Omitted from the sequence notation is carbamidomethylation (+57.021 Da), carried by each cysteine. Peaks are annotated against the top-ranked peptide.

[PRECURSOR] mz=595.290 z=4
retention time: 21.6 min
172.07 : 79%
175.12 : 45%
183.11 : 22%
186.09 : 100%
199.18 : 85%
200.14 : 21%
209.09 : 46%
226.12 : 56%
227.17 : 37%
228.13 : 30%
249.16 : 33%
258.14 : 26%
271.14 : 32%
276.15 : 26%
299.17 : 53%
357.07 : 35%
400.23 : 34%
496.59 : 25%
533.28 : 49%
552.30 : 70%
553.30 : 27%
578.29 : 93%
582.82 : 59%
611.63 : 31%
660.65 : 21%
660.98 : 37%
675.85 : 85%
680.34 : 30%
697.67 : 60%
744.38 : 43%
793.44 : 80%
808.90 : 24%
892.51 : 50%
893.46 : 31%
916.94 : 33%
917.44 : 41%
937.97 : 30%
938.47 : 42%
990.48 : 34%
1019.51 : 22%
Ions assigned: 175.12 y1, 400.23 y7++, 533.28 y9++, 582.82 y10++, 675.85 y11++, 744.38 y12++, 496.59 y12+++, 808.90 y13++, 916.94 y15++, 611.63 y15+++, 990.48 y16++, 660.65 y16+++, 172.07 b1, 271.14 b2, 660.98 y16+++ isotope, 917.44 y15++ isotope
Matches:
1) (+43.01)-QVQFSEEHWVHESGRPVQR: 0.99
Mods: carbamylation on the N-terminus
Molecular formula: C103H152N34O32
Theoretical neutral mass: 2377.1312 Da
Bond coverage: 11 of 18
Source protein: Basement membrane-specific heparan sulfate proteoglycan core protein (HSPG2, P98160)
Species: Homo sapiens
Neutral mass: 2377.131 Da

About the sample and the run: Species: Homo sapiens. The sample: material: lung tissue; clinical group: lung squamous cell carcinoma tumor; method: label-free LC-MS/MS, Q Exactive, basic reversed-phase fractionation; fraction: bRPLC fraction 12. The peptides come from proteins digested with trypsin. Fragment ions were generated by HCD.